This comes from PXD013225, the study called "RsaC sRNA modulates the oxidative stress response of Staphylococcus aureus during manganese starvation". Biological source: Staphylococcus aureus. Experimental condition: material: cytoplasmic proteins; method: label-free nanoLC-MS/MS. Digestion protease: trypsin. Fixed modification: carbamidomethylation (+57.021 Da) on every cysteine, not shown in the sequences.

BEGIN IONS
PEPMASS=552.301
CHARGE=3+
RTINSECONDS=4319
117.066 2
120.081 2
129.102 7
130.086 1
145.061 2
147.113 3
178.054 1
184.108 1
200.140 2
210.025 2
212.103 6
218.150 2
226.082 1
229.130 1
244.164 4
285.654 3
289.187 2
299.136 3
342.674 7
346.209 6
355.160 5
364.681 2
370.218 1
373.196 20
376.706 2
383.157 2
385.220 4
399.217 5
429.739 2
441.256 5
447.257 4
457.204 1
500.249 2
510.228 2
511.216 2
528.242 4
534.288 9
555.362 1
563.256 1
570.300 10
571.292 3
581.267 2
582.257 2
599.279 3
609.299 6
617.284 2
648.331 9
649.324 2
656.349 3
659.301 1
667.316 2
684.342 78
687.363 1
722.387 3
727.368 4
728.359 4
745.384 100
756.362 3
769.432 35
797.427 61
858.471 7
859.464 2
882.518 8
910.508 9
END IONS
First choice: ARAAAENIIPNSTGAAK (prob. 99%)
Mods: none
Elemental formula: C69H119N23O24
Calculated mass: 1653.8798 Da
Matched intensity: 86%
Backbone bonds with an ion: 13 of 16
Interpreted peaks: 129.102 is y1-H2O, 130.086 is y1-NH3, 147.113 is y1, 184.108 is internal PN-CO, 200.140 is y2-H2O, 212.103 is internal PN, 218.150 is y2, 285.654 is b6++, 289.187 is y3, 299.136 is internal PNS, 342.674 is b7++, 346.209 is y4, 364.681 is y8-NH3++, 370.218 is b4, 373.196 is y8++, 399.217 is b8++, 429.739 is y9++, 441.256 is b5, 447.257 is y5, 457.204 is internal PNSTG, 528.242 is internal PNSTGA, 534.288 is y6, 570.300 is b6, 648.331 is y7, 656.349 is a7, 667.316 is b7-NH3, 684.342 is b7, 727.368 is y8-H2O, 728.359 is y8-NH3, 745.384 is y8, 769.432 is a8, 797.427 is b8, 858.471 is y9, 882.518 is a9, 910.508 is b9